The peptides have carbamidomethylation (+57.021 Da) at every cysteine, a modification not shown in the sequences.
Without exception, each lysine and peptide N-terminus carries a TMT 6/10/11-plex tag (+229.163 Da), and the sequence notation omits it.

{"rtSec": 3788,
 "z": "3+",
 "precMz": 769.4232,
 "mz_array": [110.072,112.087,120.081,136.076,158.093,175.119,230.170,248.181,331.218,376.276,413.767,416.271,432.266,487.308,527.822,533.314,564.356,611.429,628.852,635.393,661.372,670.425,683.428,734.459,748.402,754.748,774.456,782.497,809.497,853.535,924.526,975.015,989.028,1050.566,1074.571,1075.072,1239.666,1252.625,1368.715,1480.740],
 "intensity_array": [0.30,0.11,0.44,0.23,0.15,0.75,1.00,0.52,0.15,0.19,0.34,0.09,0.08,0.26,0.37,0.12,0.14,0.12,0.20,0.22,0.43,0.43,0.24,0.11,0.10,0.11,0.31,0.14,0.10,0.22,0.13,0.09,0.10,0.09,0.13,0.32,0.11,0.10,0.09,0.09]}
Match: TTTQLFESDLDRPTLIAR - very high
Elemental formula: C98[13C]4H169N26[15N]O33; Monoisotopic mass: 2305.2481 Da; Bonds covered: 10 of 17; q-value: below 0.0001; Measured neutral mass: 2305.248 Da; Stretches of unproven order: F6-E7, S8-D9, L10-D11, P13-A17
Fragment matches:
112.087,imm R-NH3
120.081,imm F
158.093,y1-NH3
175.119,y1
230.170,intact tag
331.218,b1
413.767,y7++
432.266,b2
527.822,y9++
533.314,b3
628.852,y11++
661.372,b4
670.425,y6
774.456,b5
809.497,y7-NH3
924.526,y8-NH3
1050.566,b7
1239.666,y11-NH3
1252.625,b9
1368.715,y12-NH3
1480.740,b11

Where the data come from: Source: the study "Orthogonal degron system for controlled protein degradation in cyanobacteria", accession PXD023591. The biological source of the sample is Synechococcus elongatus PCC 7942 = FACHB-805. Sample details: strain: PCC 7942; method: TMT labelling, nanoLC-MS/MS Q Exactive HF-X, HCD DDA; mixed conditions: uninduced, 2 h induced, 4 h induced degron system (3 replicates each). Protease used: trypsin.